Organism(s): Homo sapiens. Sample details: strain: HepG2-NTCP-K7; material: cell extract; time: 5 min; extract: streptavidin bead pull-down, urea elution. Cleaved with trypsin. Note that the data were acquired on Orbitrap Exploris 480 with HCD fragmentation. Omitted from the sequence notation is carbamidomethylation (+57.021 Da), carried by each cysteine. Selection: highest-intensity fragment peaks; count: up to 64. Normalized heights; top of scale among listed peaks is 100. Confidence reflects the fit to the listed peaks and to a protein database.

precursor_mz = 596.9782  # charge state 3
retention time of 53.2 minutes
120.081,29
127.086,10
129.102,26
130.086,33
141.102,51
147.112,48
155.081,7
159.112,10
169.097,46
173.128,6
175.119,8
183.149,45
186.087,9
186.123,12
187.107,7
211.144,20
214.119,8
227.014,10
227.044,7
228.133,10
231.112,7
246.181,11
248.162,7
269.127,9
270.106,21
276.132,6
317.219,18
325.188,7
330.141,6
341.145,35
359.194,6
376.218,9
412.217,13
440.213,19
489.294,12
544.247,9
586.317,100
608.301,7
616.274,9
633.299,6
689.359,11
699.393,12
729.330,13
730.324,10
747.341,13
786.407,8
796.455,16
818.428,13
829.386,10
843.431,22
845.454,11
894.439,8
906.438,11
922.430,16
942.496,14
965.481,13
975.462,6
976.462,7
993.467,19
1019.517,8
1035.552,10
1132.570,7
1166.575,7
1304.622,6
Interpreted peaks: none
Candidate sequences: no peptide assigned
Precursor neutral mass: 1787.913 Da